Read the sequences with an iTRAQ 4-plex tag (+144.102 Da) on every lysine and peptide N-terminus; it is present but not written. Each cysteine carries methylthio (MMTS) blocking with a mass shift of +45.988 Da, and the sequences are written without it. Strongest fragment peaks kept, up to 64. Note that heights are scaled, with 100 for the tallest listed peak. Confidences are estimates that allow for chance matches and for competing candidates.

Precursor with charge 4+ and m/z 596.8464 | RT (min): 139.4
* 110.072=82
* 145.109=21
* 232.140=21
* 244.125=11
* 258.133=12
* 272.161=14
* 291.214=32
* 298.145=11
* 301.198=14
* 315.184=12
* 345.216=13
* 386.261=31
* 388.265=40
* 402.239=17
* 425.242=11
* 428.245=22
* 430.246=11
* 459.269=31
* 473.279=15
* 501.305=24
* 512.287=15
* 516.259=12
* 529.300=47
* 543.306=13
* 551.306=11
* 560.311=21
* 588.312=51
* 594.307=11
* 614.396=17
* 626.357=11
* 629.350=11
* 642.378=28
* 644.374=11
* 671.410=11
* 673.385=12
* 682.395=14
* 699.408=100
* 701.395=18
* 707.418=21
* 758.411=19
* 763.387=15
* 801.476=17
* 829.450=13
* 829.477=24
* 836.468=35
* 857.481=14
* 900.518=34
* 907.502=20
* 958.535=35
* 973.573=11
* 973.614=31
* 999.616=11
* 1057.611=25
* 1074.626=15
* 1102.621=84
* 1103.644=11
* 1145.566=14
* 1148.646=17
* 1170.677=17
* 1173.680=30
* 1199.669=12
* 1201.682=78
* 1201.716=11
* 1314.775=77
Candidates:
1. SLNEIKEVLVAHGLTLGM[Oxidation]R (0.90)
Calculated monoisotopic mass: 2383.3501 Da; Mass error: +2.7 ppm; Share of listed intensity explained: 44%; Cleavages seen: 9 of 18; Taxon: Acidithiobacillus ferrooxidans; Neutral mass: 2383.356 Da; Residues whose order the peaks leave open: L2-N3, A11-R19
Labelled peaks: imm. H (110.072) | cleaved tag (145.109) | b1 (232.140) | GLT internal (272.161) | y12^3 (428.245) | b3 (459.269) | b7-NH3^2 (543.306) | a4 (560.311) | b4 (588.312) | IKEV internal (614.396) | EIKE internal (644.374) | y7-CH4SO (699.408) | b5 (701.395) | b10^2 (707.418) | y8-CH4SO (836.468) | y9-CH4SO (907.502) | b6 (973.573) | b7 (1102.621) | b8 (1201.716) | b9 (1314.775)

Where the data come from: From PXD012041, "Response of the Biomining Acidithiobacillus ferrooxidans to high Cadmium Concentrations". Species sampled: Acidithiobacillus ferrooxidans ATCC 53993. Sample conditions: strain: ATCC 53993; material: cells; itraq mix: control (114), adapted to 100 mM CdSO4 (115), 60 min shock in 75 mM CdSO4 (116). Protease: trypsin. Analysis was carried out on TripleTOF 5600.